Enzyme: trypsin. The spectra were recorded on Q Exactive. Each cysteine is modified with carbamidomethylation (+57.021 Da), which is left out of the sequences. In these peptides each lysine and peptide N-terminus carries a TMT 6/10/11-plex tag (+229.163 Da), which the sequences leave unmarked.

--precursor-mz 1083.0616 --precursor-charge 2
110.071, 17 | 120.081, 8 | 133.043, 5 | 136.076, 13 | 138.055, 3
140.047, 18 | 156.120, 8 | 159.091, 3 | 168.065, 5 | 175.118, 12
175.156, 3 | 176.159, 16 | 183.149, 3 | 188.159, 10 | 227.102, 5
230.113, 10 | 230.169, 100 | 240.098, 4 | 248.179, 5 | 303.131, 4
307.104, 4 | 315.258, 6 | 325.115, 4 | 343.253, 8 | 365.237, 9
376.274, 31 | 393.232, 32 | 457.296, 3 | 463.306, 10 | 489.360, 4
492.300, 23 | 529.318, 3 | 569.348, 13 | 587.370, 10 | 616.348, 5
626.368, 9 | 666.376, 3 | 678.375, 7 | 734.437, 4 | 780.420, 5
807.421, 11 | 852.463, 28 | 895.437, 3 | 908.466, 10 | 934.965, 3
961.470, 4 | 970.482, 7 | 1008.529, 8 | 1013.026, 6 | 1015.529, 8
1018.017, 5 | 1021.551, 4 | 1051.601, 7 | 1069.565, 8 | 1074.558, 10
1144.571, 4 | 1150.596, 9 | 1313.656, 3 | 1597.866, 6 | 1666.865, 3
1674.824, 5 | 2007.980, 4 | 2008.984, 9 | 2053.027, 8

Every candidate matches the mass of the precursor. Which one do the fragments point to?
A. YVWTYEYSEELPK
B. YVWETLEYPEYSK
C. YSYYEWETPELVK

B.

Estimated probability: 0.99
Identified fragments: Imm-Y = 136.076; Imm-W = 159.091; cleaved tag = 230.169; a(1) = 365.237; y(1) = 376.274; b(1) = 393.232; y(2) = 463.306; b(2) = 492.300; y(3) = 626.368; b(3) = 678.375; b(4) = 807.421; y(5) = 852.463; b(5) = 908.466; y(6) = 1015.529; b(6) = 1021.551; y(7) = 1144.571; b(7) = 1150.596; b(8) = 1313.656